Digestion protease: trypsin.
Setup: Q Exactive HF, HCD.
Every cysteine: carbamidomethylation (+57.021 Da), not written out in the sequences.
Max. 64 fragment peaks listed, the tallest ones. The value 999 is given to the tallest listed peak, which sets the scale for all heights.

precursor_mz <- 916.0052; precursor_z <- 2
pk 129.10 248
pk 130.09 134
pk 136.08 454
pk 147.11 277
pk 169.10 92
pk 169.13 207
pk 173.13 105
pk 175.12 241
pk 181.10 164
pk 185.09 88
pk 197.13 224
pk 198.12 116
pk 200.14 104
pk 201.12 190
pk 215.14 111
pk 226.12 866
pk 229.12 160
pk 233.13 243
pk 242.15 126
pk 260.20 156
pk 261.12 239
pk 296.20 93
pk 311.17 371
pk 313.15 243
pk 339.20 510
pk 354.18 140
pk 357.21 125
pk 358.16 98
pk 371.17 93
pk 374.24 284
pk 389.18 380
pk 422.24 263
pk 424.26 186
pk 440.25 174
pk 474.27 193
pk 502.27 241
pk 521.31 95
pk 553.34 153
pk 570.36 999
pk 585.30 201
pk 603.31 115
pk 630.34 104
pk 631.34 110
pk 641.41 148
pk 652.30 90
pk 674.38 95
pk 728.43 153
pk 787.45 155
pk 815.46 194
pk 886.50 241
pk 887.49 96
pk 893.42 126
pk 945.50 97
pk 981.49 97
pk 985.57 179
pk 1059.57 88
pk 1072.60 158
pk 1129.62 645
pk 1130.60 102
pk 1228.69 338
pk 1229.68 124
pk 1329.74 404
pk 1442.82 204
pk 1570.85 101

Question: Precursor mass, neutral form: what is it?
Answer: 1829.996 Da; that is (m/z − 1.00728) times 2.

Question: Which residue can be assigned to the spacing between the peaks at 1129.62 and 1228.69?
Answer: The observed gap, 99.07, agrees with the residue mass of valine (V), 99.07.

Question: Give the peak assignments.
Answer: [(147.11, "y1 +K"), (260.20, "y2 +L"), (374.24, "y3 +N"), (570.36, "y5 +PV"), (728.43, "y7 +SA"), (815.46, "y8 +S"), (886.50, "y9 +A"), (985.57, "y10 +V"), (1072.60, "y11 +S"), (1129.62, "y12 +G"), (1228.69, "y13 +V"), (1329.74, "y14 +T"), (1442.82, "y15 +L"), (261.12, "b2 +YP"), (389.18, "b3 +Q"), (502.27, "b4 +L"), (603.31, "b5 +T"), (945.50, "b9"), (129.10, "y1-H2O"), (130.09, "y1-NH3"), (357.21, "y3-NH3"), (371.17, "b3-H2O"), (585.30, "b5-H2O"), (233.13, "a2"), (474.27, "a4"), (169.10, "AP internal"), (169.13, "PV-CO internal"), (173.13, "TV-CO internal"), (197.13, "PV internal"), (198.12, "PQ-CO internal"), (201.12, "TV internal"), (215.14, "LT internal"), (226.12, "PQ internal"), (242.15, "QL internal"), (311.17, "PVN internal"), (339.20, "PQL internal"), (424.26, "PVNL internal"), (136.08, "imm(Y)")]

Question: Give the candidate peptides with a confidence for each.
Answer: {"YPQLTVGSVASSAPVNLK": "99%"}

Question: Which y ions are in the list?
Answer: y1, y2, y3, y5, y7, y8, y9, y10, y11, y12, y13, y14 and y15.